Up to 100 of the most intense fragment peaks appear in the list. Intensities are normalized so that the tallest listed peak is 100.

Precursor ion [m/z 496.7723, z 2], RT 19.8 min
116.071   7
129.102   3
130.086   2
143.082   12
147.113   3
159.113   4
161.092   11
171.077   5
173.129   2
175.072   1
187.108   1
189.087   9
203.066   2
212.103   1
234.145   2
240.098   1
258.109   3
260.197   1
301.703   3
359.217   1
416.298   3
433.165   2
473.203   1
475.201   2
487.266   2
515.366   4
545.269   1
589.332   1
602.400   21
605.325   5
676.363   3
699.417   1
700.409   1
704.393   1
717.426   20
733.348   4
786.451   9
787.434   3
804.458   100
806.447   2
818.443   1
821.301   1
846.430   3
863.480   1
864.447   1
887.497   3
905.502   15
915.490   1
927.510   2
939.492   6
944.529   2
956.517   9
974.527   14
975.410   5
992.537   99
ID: STSDSVRLK
ID confidence: near certain
Molecular formula: C40H73N13O16 | Monoisotopic mass: 991.5298 Da | Precursor mass error: +0.2 ppm | Matched intensity: 79% | Measured neutral mass: 991.530 Da | Order not shown by the fragments: none
Peaks accounted for:
147.113: y1
260.197: y2
416.298: y3
515.366: y4
602.400: y5
301.703: y5^2
717.426: y6
359.217: y6^2
804.458: y7
905.502: y8
189.087: b2
733.348: b7
846.430: b8
129.102: y1-H2O
130.086: y1-NH3
699.417: y6-H2O
786.451: y7-H2O
787.434: y7-NH3
887.497: y8-H2O
171.077: b2-H2O
258.109: b3-H2O
161.092: a2
818.443: a8
992.537: p
159.113: internal SV-CO
175.072: internal SD-CO
187.108: internal SV
203.066: internal SD

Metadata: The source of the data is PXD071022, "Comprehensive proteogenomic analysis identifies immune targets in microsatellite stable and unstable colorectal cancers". Origin (species): Homo sapiens. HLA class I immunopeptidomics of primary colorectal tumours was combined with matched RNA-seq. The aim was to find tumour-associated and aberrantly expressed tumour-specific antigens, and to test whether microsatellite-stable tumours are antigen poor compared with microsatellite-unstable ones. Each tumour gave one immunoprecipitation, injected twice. Conditions of this sample: material: primary tumor tissue (colon); clinical group: gastrointestinal stromal tumor; extract: HLA class I peptides (W6/32 immunoprecipitation). The peptides went into the measurement without being digested by a protease. Spectra from Orbitrap Ascend.